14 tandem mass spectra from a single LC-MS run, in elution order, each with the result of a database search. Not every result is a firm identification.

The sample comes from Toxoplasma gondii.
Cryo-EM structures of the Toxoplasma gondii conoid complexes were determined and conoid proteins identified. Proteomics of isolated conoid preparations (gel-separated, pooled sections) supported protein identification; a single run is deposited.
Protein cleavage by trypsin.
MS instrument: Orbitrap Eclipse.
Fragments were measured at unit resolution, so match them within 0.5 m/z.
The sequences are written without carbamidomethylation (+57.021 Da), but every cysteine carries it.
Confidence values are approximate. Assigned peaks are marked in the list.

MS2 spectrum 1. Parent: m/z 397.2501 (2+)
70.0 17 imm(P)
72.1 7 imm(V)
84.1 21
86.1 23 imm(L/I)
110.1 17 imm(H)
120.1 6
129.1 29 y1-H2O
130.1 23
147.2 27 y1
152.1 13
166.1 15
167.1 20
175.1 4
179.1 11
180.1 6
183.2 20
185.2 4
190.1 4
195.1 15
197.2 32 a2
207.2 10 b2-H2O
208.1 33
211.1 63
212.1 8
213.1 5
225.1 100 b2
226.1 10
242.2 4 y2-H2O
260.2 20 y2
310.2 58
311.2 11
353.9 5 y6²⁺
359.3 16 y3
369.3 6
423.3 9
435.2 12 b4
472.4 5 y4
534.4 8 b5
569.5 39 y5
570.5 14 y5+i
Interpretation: SHPLVLK, probability 99%
Mods: none | Calculated monoisotopic mass: 792.4858 Da | Matched intensity: 51% | Organism: Toxoplasma gondii

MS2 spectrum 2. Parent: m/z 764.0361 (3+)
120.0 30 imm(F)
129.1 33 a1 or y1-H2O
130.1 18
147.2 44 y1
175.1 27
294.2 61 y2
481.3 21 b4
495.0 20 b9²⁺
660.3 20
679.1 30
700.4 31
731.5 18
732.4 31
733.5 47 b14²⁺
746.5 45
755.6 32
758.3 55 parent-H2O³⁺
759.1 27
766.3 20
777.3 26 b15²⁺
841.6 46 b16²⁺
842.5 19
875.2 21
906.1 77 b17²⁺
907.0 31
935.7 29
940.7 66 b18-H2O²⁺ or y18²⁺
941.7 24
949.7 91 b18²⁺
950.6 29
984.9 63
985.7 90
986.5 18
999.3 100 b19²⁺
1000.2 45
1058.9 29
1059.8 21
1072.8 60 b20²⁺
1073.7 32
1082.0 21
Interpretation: RRPAPPPSESSSSESEESVFK, probability 99%
Mods: none | Calculated monoisotopic mass: 2289.0873 Da | Matched intensity: 50% | Organism: Toxoplasma gondii

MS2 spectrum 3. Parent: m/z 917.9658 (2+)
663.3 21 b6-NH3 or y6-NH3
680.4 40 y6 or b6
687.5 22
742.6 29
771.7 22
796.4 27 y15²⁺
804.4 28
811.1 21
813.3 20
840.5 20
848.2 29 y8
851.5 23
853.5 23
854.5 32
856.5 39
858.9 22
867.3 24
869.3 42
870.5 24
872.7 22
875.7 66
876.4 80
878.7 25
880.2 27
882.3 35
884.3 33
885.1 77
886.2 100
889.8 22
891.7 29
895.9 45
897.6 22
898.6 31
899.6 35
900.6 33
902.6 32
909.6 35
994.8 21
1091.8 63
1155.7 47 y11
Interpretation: KDHQGNPPLPAGLTM[+15.9949]SR, probability 90%
Mods: oxidation on M15 | Calculated monoisotopic mass: 1833.9156 Da | Matched intensity: 12% | Organism: Toxoplasma gondii

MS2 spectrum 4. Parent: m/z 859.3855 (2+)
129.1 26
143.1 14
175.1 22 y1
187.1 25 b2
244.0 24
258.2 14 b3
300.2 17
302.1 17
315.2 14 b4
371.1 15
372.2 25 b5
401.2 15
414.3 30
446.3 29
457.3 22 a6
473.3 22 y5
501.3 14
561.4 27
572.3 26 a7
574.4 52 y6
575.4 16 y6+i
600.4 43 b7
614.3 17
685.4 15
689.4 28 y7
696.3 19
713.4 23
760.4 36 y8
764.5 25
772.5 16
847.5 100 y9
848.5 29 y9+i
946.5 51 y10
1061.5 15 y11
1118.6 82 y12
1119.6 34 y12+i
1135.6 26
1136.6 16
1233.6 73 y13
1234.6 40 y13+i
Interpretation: GEAGGLDGDVSADTGGPSR, probability 99%
Mods: none | Calculated monoisotopic mass: 1716.7551 Da | Matched intensity: 67% | Organism: Toxoplasma gondii

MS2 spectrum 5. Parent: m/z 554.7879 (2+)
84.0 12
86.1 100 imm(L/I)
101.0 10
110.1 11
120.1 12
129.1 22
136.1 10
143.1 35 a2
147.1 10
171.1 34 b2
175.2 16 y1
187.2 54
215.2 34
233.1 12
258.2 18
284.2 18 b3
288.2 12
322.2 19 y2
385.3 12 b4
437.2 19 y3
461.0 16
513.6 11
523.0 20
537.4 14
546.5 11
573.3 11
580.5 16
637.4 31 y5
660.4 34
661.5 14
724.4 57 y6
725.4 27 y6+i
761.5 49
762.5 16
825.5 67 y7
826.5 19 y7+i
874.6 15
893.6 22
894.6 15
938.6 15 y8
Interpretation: GLLTSSLDM[+15.9949]R, probability 99%
Mods: oxidation on M9 | Calculated monoisotopic mass: 1107.5594 Da | Matched intensity: 49% | Organism: Toxoplasma gondii

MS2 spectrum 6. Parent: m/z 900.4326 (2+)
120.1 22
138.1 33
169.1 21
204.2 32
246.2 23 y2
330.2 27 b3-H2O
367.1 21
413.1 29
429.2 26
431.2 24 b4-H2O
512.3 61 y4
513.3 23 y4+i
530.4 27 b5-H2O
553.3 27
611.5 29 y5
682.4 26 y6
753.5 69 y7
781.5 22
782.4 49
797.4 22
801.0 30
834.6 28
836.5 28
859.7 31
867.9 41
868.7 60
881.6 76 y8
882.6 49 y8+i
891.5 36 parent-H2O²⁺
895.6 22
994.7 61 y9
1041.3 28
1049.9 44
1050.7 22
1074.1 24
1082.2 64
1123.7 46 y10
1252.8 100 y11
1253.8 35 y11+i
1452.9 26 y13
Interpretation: EAM[+15.9949]TVEELQAAVHEAR, probability 99%
Mods: oxidation on M3 | Calculated monoisotopic mass: 1798.8520 Da | Matched intensity: 50% | Organism: Toxoplasma gondii

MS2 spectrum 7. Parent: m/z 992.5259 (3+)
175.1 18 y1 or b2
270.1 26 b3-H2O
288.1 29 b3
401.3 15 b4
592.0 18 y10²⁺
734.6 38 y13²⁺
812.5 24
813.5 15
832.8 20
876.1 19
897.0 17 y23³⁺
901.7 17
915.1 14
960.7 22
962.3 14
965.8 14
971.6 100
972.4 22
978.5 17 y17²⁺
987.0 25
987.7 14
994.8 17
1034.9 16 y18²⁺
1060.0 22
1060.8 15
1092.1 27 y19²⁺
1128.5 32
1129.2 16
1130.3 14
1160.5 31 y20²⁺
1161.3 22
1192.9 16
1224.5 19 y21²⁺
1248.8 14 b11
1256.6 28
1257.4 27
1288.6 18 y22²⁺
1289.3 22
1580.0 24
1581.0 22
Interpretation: SSIIQQHNLQVIM[+15.9949]PSTPANTFHALRR, probability 90%
Mods: oxidation on M13 | Calculated monoisotopic mass: 2974.5559 Da | Matched intensity: 34% | Organism: Toxoplasma gondii

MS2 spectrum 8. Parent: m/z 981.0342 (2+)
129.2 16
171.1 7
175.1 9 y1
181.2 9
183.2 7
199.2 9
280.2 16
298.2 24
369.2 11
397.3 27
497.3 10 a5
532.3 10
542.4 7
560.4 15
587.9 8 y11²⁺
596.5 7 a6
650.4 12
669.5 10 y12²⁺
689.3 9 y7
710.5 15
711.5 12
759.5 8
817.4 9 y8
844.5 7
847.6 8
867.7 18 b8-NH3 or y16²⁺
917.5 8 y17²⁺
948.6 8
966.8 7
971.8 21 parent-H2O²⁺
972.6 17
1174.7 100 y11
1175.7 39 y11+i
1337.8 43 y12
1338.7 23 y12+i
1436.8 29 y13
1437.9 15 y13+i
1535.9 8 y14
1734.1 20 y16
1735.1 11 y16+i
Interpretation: KVPTVVYPFLQGQGQGSR, probability 99%
Mods: none | Calculated monoisotopic mass: 1960.0530 Da | Matched intensity: 61% | Organism: Toxoplasma gondii

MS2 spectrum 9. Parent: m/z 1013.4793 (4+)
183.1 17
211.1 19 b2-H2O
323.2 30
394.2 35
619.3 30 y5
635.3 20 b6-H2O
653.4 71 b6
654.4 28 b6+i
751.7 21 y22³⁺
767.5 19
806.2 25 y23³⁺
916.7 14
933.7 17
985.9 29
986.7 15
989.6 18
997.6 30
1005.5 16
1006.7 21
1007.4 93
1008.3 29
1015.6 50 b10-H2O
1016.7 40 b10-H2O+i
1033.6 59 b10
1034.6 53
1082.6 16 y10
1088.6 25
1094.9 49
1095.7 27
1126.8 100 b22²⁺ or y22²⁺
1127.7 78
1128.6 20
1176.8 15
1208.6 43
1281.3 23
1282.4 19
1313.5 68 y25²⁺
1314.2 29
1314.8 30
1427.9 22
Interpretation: EVEGHTPPSVPPQAPLYPAGNIDSGSYHAASM[+15.9949]SAPYSPR, probability 60%

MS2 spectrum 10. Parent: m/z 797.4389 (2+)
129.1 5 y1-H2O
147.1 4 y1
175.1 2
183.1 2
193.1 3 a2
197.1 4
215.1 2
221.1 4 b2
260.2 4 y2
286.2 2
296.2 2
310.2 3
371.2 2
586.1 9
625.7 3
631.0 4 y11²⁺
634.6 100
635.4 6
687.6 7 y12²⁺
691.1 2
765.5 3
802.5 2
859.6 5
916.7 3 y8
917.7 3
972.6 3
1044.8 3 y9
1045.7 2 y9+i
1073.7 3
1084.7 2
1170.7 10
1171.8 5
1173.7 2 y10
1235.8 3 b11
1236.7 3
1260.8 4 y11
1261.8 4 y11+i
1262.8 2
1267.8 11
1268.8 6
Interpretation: GYISEKDTVLEVLK, probability 90%
Mods: none | Calculated monoisotopic mass: 1592.8661 Da | Matched intensity: 20% | Organism: Toxoplasma gondii

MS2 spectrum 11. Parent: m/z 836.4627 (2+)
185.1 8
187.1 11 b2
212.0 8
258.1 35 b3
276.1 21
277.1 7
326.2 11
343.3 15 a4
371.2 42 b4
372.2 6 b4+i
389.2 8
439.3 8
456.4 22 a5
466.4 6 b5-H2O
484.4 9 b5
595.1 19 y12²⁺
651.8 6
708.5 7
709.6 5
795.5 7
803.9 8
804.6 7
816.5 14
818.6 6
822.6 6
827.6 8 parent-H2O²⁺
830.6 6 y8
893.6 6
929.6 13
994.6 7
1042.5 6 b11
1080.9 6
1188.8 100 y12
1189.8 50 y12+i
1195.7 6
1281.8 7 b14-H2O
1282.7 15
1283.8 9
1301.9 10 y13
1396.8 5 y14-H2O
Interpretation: GEALLPSSSAESAVILK, probability 90%
Mods: none | Calculated monoisotopic mass: 1670.9091 Da | Matched intensity: 64% | Organism: Toxoplasma gondii

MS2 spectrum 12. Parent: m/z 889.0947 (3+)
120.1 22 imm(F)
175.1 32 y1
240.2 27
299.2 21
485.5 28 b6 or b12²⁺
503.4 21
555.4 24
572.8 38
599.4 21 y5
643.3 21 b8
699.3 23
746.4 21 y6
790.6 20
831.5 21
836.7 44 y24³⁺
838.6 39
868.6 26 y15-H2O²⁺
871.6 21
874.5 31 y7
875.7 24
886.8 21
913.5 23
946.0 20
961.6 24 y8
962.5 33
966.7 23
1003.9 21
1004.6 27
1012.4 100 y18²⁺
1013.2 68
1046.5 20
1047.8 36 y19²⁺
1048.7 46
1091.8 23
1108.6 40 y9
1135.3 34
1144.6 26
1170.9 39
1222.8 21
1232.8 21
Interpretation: ASPAASSAPTAGLDSCLFSQFSSLHR, probability 90%
Mods: only the fixed ones | Calculated monoisotopic mass: 2664.2602 Da | Matched intensity: 37% | Organism: Toxoplasma gondii

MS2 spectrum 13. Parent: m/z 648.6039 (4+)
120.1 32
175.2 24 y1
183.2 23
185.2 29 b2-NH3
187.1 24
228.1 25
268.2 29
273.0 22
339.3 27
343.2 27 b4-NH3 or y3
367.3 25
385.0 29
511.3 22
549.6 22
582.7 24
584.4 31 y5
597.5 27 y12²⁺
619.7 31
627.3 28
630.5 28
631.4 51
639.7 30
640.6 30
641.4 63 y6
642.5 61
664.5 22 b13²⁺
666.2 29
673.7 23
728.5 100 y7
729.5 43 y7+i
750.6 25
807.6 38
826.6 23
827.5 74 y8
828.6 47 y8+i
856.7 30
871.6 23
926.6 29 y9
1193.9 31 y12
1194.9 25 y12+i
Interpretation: NSASQGQQSLLNVAPGIVVSGQLPAR, probability 90%
Mods: none | Calculated monoisotopic mass: 2590.3827 Da | Matched intensity: 43% | Organism: Toxoplasma gondii

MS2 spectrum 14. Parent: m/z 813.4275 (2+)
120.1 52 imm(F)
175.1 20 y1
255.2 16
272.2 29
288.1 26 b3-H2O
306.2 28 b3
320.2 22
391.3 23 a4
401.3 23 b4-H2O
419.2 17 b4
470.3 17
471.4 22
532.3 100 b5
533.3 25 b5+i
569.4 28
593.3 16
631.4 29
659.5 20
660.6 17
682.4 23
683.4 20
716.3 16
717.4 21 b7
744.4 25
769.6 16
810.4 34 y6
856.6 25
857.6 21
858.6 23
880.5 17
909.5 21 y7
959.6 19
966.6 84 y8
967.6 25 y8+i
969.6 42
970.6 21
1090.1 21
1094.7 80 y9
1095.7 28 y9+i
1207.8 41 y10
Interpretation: AFSLIQGVFQCISR, probability 99%
Mods: only the fixed ones | Calculated monoisotopic mass: 1624.8395 Da | Matched intensity: 56% | Organism: Toxoplasma gondii